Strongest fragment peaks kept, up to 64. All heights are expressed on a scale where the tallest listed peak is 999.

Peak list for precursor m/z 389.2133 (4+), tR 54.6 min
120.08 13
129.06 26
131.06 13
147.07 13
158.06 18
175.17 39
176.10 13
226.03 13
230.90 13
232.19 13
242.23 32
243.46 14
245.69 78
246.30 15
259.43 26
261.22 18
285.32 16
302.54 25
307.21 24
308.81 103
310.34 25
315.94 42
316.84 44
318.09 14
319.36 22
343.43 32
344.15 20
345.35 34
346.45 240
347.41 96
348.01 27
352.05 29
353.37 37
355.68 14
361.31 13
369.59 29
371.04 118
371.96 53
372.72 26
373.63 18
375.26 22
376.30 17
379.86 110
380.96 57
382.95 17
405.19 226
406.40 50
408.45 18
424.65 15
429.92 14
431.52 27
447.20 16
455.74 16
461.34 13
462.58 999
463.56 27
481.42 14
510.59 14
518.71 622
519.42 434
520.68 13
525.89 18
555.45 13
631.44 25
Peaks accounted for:
ion	m/z
y7^2	462.58
y8^2	518.71
y8^3	346.45
b3	405.19
y7^3	308.81
y1	175.17
b5	631.44
Putative IDs:
#1 KEFLLDDIKNYR [fairly high, 90%]
Chemical formula: C71H112N18O21
Mass error: -0.5 ppm
Matched intensity: 53%
Bond coverage: 4 of 11
Protein: Myosin heavy chain, non-muscle (CGI_10008717, K1QXX7)
Species: Magallana gigas
Observed mass: 1552.824 Da
Residues whose order the peaks leave open: K1-F3, D6-Y11

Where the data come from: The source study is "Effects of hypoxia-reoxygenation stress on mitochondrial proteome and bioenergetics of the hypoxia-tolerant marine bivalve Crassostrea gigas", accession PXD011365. The biological source of the sample is Magallana gigas. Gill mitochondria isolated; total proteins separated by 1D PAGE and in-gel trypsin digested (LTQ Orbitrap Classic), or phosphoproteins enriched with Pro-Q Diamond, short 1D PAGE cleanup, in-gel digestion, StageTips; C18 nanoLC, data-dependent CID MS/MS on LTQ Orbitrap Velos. Sample conditions: material: gill mitochondria. The enzyme used for digestion was trypsin. Peptide fragmentation: CID. MS2 resolution: low (0.5 m/z tolerance).